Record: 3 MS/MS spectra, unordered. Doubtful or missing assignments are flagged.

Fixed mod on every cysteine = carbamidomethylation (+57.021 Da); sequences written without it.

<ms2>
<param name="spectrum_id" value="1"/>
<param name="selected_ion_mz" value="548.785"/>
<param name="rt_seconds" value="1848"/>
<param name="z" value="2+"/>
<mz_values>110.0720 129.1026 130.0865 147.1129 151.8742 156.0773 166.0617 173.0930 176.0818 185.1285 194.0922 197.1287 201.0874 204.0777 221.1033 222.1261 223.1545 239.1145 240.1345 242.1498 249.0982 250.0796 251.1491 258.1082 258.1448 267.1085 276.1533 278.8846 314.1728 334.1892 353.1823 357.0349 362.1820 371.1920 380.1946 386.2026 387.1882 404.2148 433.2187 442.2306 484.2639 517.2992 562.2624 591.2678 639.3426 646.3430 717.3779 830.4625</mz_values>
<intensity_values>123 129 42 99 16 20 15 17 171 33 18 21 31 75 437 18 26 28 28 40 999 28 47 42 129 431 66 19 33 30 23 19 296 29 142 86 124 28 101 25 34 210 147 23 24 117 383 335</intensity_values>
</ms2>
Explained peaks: {"b2-H2O": 249.10, "b2": 267.11, "y6": 717.38, "y7": 830.46, "b3-H2O": 362.18, "y4": 517.30, "b5-H2O": 562.26, "b3": 380.19, "y1-H2O": 129.10, "y2-H2O": 258.14, "y3-NH3": 387.19, "imm(H)": 110.07, "y5": 646.34, "b4-H2O": 433.22, "y1": 147.11, "y3-H2O": 386.20, "y2": 276.15, "internal HL": 251.15, "y1-NH3": 130.09, "internal QE": 258.11, "internal LQ": 242.15, "y8(2+)": 484.26, "internal LA": 185.13, "internal LAQ(+0.98)": 314.17, "internal AQ(+0.98)": 201.09, "internal Q(+0.98)LQ": 371.19, "y3": 404.21, "a2": 239.11, "internal HL-CO": 223.15, "internal AQ(+0.98)LQ": 442.23, "internal AQ(+0.98)-CO": 173.09}
Possible identities: {"EHLAQ(+0.98)LQEK": "99%"}
Share of listed intensity explained: 82%; Cleavages seen: 8 of 8

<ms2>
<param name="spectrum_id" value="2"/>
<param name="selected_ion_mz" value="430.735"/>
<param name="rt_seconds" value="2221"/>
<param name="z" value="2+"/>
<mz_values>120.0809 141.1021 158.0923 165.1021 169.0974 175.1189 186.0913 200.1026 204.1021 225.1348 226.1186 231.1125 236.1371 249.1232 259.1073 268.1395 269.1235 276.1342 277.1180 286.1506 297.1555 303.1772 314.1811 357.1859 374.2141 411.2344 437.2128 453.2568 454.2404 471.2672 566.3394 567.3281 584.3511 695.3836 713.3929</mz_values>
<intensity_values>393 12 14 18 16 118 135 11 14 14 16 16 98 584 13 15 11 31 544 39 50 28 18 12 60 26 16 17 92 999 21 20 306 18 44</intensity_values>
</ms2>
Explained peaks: {"y4": 471.27, "a2": 249.12, "b2": 277.12, "imm(F)": 120.08, "y5": 584.35, "y1": 175.12, "y4(2+)": 236.14, "y4-NH3": 454.24, "y3": 374.21, "internal PAQ": 297.16, "y6": 713.39, "y2-NH3": 286.15, "y2": 303.18, "y5-NH3": 567.33, "y4-H2O": 453.26, "internal PA": 169.10, "y1-NH3": 158.09, "b2-H2O": 259.11, "y3-NH3": 357.19, "internal PA-CO": 141.10, "internal AQ": 200.10}
Possible identities: {"FQ(+0.98)IPAQR": "55%", "FEIPAQR": "45%"}

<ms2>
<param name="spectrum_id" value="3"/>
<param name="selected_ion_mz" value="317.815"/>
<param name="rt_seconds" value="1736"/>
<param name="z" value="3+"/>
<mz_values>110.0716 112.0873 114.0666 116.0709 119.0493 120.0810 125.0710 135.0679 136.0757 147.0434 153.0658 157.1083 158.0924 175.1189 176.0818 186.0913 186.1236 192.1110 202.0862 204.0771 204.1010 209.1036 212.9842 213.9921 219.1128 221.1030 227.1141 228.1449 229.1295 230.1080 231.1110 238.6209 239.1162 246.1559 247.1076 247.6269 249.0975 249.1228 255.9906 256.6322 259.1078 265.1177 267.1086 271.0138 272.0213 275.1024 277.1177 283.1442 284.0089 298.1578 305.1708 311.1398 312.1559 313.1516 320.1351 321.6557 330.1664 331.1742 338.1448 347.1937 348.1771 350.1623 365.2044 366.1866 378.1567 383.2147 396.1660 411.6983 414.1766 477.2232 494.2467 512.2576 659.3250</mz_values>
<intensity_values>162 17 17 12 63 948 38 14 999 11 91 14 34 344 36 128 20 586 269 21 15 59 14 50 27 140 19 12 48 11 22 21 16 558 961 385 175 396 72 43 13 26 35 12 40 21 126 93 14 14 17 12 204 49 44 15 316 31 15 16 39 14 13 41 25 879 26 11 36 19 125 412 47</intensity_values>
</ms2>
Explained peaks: {"imm(Y)": 136.08, "imm(F)": 120.08, "y3": 383.21, "y3(2+)": 192.11, "y2": 246.16, "y4": 512.26, "internal FQ(+0.98)-CO": 249.12, "y1": 175.12, "y5(2+)": 330.17, "imm(H)": 110.07, "internal FQ(+0.98)": 277.12, "y4-H2O": 494.25, "internal YF-CO": 283.14, "internal HA": 209.10, "y2-NH3": 229.13, "y5": 659.33, "y4(2+)": 256.63, "y3-NH3": 366.19, "internal FQ(+0.98)H": 414.18, "internal Q(+0.98)H": 267.11, "y1-NH3": 158.09, "a2": 265.12, "b2-H2O": 275.10, "imm(R-NH3)": 112.09, "internal Q(+0.98)H-CO": 239.12, "internal Q(+0.98)HA": 338.14, "y5-NH3(2+)": 321.66, "y1-H2O": 157.11, "y3-H2O": 365.20, "internal YF": 311.14, "y2-H2O": 228.14, "y6(2+)": 411.70}
Possible identities: {"EYFQ(+0.98)HAR": "99%"}
Share of listed intensity explained: 67%; Cleavages seen: 6 of 6

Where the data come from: Sample: Homo sapiens. Protease for the digest: trypsin. Fragment ions were generated by HCD.